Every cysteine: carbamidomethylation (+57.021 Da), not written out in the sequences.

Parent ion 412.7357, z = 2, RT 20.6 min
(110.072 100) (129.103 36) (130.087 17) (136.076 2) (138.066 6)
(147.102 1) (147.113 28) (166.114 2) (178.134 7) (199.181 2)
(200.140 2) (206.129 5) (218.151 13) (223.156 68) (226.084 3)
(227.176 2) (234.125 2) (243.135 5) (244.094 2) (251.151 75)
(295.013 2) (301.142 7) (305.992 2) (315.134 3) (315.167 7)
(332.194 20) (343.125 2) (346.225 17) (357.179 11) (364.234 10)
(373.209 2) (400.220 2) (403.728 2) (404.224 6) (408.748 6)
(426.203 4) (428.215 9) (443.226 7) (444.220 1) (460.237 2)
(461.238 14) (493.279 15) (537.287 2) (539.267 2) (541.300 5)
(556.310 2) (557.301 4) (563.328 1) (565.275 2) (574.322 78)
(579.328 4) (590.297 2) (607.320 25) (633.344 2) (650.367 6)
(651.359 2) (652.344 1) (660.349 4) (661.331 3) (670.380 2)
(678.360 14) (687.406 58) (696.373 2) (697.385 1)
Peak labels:
- 147.113: y1
- 218.151: y2
- 332.194: y3
- 461.238: y4
- 574.322: y5
- 687.406: y6
- 251.151: b2
- 364.234: b3
- 493.279: b4
- 607.320: b5
- 678.360: b6
- 129.103: y1-H2O
- 130.087: y1-NH3
- 200.140: y2-H2O
- 315.167: y3-NH3
- 443.226: y4-H2O
- 556.310: y5-H2O
- 557.301: y5-NH3
- 670.380: y6-NH3
- 346.225: b3-H2O
- 590.297: b5-NH3
- 660.349: b6-H2O
- 661.331: b6-NH3
- 223.156: a2
- 579.328: a5
- 650.367: a6
- 403.728: prec-H2O^2
- 404.224: prec-NH3^2
- 199.181: internal-LL-CO
- 226.084: internal-EN-H2O
- 227.176: internal-LL
- 243.135: internal-LE
- 244.094: internal-EN
- 315.134: internal-ENA
- 357.179: internal-LEN
- 428.215: internal-LENA
- 110.072: H immonium
Likeliest peptide: HLLENAK
Certainty: likely
Other contenders: HIIENAK, long shot
Measured neutral mass: 823.457 Da

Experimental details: The biological source of the sample is Homo sapiens. The enzyme used for digestion was trypsin. Fragmentation method: HCD.